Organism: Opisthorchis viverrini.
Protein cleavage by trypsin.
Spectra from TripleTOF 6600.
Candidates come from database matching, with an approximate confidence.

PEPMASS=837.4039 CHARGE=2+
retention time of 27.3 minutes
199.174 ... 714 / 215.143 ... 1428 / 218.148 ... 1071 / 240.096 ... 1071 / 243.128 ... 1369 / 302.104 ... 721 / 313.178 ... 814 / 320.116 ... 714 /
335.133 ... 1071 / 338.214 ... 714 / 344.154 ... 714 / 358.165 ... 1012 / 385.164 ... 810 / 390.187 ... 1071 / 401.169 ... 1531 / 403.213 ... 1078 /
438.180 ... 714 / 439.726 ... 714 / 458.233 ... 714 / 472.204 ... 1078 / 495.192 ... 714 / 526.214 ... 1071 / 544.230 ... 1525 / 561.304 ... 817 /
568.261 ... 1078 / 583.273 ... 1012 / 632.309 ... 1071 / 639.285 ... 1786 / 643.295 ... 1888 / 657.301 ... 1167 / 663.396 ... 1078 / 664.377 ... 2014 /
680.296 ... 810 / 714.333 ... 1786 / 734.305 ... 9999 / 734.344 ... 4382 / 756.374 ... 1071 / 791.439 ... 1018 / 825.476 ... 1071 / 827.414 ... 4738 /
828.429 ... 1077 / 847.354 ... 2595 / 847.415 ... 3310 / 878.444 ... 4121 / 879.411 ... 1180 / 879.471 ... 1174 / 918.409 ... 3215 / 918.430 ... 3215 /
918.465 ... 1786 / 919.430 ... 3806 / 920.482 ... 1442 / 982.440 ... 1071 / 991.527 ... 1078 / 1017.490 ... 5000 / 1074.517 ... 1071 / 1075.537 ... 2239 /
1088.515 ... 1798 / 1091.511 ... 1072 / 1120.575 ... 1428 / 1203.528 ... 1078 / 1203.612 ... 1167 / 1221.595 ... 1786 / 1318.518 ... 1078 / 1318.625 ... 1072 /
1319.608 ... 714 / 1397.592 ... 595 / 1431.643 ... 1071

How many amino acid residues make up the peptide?
It contains 15 residues.

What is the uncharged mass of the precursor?
Applying (m/z − 1.00728) × 2 yields 1672.793 Da.

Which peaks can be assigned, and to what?
495.192 -> y3 +C(cam)C(cam)R, 734.305 -> y6 +PAA, 847.415 -> y7 +L, 918.430 -> y8 +A, 1017.490 -> y9 +V, 1088.515 -> y10 +A, 1203.528 -> y11 +D, 1318.625 -> y12 +D, 1431.643 -> y13 +I, 243.128 -> b2 +EL, 657.301 -> b6, 756.374 -> b7 +V, 827.414 -> b8 +A, 338.214 -> b3-H2O, 568.261 -> b5-H2O, 639.285 -> b6-H2O, 215.143 -> a2, 828.429 -> parent-H2O^2, 401.169 -> int DDAV, 1319.608 -> y12 iso1

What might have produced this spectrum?
ELIDDAVALPAAC(cam)C(cam)R
Certainty: confident

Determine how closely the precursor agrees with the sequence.
The calculated m/z equals 837.4029; accordingly, the error equals +1.2 ppm.

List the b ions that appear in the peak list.
b2, b6, b7 and b8.

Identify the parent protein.
Tetraspanin (T265_08068, A0A074ZAU0), residues 196 to 210; number of other genes with the same peptide: 1.